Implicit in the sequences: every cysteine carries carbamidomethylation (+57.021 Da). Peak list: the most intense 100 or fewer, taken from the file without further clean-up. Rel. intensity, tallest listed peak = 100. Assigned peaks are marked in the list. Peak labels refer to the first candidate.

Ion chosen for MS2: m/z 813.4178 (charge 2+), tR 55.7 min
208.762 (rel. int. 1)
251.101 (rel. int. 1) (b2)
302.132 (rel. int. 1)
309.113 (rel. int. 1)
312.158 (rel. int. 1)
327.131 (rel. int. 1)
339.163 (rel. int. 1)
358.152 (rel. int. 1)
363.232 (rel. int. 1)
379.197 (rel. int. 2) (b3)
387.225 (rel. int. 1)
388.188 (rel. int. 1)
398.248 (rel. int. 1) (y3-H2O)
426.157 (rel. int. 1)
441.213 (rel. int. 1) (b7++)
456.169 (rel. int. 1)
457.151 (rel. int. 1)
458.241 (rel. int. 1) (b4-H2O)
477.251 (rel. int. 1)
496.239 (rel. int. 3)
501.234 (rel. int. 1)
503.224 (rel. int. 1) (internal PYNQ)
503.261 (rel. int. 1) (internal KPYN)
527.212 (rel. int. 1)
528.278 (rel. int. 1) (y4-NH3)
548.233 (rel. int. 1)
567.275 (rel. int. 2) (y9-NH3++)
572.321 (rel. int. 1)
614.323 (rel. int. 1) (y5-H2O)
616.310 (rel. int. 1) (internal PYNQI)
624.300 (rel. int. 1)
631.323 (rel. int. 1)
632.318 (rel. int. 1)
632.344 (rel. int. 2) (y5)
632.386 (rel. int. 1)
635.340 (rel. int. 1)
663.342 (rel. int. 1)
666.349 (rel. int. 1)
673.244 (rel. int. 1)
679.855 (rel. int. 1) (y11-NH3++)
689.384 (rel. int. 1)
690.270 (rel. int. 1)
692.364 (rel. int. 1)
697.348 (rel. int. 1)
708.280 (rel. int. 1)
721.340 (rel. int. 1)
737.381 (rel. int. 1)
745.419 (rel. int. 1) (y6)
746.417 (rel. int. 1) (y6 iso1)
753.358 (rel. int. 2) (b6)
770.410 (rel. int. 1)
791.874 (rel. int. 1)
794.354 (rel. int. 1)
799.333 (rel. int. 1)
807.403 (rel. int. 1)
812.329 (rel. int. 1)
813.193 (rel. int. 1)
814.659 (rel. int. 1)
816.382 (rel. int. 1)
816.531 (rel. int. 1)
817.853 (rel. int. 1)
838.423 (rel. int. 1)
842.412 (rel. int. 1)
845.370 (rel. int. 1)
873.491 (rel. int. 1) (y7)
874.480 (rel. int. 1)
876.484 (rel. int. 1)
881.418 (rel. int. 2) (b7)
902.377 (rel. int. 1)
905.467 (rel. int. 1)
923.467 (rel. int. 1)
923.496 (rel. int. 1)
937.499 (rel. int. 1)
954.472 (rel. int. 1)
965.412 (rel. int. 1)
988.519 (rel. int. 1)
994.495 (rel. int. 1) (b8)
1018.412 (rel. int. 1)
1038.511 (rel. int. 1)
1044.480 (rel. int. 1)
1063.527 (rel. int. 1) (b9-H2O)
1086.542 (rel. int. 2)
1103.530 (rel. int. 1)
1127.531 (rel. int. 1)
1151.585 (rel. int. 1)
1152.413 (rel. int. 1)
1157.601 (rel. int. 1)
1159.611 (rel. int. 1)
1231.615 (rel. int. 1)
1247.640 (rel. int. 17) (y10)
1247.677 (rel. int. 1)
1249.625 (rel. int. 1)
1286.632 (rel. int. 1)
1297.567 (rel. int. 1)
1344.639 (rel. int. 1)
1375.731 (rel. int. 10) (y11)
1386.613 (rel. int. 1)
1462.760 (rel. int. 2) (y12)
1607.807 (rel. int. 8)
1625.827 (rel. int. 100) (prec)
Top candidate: YSKPYNQISEQLR [99%]
Formula: C72H112N20O23
Error: +0.1 ppm
Bond coverage: 6 of 12
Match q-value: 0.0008
Observed mass: 1624.821 Da
Residues the ladder does not order: P4-N6, S9-R13

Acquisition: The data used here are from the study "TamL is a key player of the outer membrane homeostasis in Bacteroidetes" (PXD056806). The sample derives from Flavobacterium johnsoniae. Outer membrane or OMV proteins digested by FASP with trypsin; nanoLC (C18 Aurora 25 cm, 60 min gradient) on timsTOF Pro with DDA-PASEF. enzyme=trypsin. Data acquired on timsTOF Pro.